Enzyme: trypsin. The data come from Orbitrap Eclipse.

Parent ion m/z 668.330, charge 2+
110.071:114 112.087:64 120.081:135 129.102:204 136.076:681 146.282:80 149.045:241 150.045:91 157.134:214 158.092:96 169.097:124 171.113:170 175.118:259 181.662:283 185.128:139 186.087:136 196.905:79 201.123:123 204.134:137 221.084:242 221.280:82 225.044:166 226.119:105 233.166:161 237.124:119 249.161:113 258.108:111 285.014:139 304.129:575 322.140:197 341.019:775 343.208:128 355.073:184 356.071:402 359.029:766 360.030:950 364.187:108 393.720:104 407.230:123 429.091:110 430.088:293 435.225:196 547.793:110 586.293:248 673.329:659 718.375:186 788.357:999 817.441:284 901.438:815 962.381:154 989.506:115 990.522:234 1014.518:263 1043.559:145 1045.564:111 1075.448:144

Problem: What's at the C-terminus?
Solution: R, arginine.

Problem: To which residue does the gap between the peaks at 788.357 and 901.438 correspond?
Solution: The spacing of 113.081 matches leucine or isoleucine (L/I), whose residue mass is 113.084.

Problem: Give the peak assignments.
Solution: 112.087: imm(R-NH3); 136.076: imm(Y); 158.092: y1-NH3; 175.118: y1; 304.129: b3-H2O; 322.140: b3; 343.208: y3; 364.187: internal-SYL; 407.230: a4; 435.225: b4; 586.293: y6; 673.329: y7; 788.357: y8; 901.438: y9; 1014.518: y10

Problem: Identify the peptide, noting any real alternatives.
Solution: ASYLLDSGGEPAR
Chance of being right: 0.99